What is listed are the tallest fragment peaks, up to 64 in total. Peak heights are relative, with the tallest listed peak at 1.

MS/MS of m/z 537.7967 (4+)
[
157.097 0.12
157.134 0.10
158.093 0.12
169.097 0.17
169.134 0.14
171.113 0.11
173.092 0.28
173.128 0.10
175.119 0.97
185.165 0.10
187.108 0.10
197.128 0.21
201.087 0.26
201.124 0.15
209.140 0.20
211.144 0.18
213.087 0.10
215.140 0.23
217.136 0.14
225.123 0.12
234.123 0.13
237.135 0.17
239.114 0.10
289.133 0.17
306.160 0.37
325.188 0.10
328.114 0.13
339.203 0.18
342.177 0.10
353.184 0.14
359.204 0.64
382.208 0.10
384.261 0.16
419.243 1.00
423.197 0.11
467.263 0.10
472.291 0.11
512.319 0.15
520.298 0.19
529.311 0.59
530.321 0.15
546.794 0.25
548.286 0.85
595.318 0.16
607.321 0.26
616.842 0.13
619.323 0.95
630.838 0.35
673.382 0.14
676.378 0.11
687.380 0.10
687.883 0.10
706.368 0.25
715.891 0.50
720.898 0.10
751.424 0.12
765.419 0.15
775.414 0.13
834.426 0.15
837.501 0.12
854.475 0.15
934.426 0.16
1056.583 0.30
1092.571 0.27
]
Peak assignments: 175.119 y1 +R | 306.160 y2 +M | 419.243 y3 +L | 548.286 y4 +E | 619.323 y5 +A | 775.414 y7 +GV | 1056.583 y10 +PAI | 384.261 b4 | 512.319 b5 +Q | 854.475 b8 +LND | 1092.571 b10 +TH | 546.794 b10 2+ | 595.318 b11 2+ +P | 630.838 b12 2+ +A | 687.380 b13 2+ +I | 715.891 b14 2+ +G | 765.419 b15 2+ +V | 158.093 y1-NH3 | 289.133 y2-NH3 | 157.097 int(GV) | 169.097 int(PA) | 171.113 int(IG) | 173.092 int(AE-CO) | 201.087 int(AE) | 239.114 int(TH) | 339.203 int(PAIG) | 687.883 b13 2+ iso1
Hits:
- KAAIQLNDTHPAIGVAELMR - 99%
PTMs: none
Formula: C93H158N28O28S
Monoisotopic mass: 2147.1521 Da
Precursor mass error: +2.6 ppm
Intensity explained: 58%
Backbone bonds with an ion: 13 of 19
Order not shown by the fragments: K1-I4, L6-D8, T9-H10

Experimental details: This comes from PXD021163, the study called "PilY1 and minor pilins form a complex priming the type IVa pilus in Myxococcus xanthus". In terms of species, the sample is from Myxococcus xanthus DK 1622. Conditions of this sample: strain: DK1622 derivative. Digestion: trypsin. These spectra were measured on Q Exactive.